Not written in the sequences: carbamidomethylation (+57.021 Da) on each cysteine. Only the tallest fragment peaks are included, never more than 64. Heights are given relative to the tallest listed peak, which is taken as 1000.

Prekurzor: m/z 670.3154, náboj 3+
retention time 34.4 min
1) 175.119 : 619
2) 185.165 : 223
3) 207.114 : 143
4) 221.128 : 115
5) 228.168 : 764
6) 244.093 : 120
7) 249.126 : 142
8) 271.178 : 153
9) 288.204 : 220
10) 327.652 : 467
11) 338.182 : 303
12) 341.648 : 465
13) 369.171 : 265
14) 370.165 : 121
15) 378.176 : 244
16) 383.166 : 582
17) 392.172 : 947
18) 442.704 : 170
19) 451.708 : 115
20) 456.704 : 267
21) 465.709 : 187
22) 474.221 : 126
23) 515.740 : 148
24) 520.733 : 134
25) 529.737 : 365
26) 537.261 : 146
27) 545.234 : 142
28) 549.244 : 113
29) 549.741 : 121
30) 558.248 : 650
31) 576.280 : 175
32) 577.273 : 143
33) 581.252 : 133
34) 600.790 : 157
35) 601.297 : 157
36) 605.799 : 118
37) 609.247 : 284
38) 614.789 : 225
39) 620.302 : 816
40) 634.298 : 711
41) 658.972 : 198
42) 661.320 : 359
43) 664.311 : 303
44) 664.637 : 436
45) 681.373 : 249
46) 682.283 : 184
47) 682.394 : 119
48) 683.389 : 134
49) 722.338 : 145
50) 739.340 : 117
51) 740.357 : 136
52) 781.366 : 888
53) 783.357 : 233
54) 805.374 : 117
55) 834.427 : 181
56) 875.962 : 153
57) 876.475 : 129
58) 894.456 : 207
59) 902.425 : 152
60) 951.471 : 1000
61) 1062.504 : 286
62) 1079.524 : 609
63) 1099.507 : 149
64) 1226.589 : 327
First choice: DREGSHTFQGLFGCELR - almost certain
Modified residues: only the fixed ones
Theoretical neutral mass: 2007.9221 Da
Cleavages seen: 11 of 16
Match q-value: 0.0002
Protein match: Zinc-alpha-2-glycoprotein (AZGP1, A0A3Q2I8Y6)
Organism: Equus caballus
Neutral mass: 2007.924 Da
Residues whose order the peaks leave open: D1-S5, C14-E15
What each peak is: 175.119 is y1, 288.204 is y2, 577.273 is y4, 634.298 is y5, 781.366 is y6, 894.456 is y7, 951.471 is y8, 1079.524 is y9, 1226.589 is y10, 545.234 is b5, 682.283 is b6, 341.648 is b6(2+), 392.172 is b7(2+), 465.709 is b8(2+), 529.737 is b9(2+), 558.248 is b10(2+), 614.789 is b11(2+), 271.178 is y2-NH3, 1062.504 is y9-NH3, 383.166 is b3-H2O, 456.704 is b8-H2O(2+), 520.733 is b9-H2O(2+), 549.244 is b10-H2O(2+), 549.741 is b10-NH3(2+), 664.311 is precursor-H2O(3+), 664.637 is precursor-NH3(3+)

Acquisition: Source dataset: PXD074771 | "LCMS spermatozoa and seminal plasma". Organism(s): Equus caballus. Experimental condition: material: spermatozoa (semen pellet). The peptides come from proteins digested with trypsin. Setup: Q Exactive HF, HCD.